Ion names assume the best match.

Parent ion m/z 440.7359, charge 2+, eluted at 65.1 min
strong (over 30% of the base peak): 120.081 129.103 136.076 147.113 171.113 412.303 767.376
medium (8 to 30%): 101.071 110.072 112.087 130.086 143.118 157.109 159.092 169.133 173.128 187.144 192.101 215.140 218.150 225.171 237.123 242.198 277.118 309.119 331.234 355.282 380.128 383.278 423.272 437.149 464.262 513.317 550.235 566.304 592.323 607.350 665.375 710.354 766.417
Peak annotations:
y7 767.376
imm. F 120.081
y1 147.113
y1-H2O 129.103
b2 171.113
internal-GCFE 437.149
y1-NH3 130.086
y6 710.354
a2 143.118
y2 218.150
y3 331.234
internal-CFE 380.128
y5 607.350
internal-FE 277.118
b5 550.235
Peptide candidates:
1. LGCFEIAK 0.99
PTMs: none
Molecular formula: C40H65N9O11S
Theoretical neutral mass: 879.4524 Da
Share of listed intensity explained: 50%
Bonds covered: 6 of 7
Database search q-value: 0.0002
From protein: Protein O-GlcNAcase (Oga, Q9EQQ9)
Residues: 894-901
Measured neutral mass: 879.457 Da

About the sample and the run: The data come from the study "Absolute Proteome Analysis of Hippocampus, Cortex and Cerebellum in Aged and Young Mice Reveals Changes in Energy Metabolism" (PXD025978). This sample is of Mus musculus origin. The sample: strain: C57BL/10J; extract: SDS lysate, MED FASP LysC and trypsin digest. Protease: trypsin. These are HCD spectra acquired on Q Exactive HF.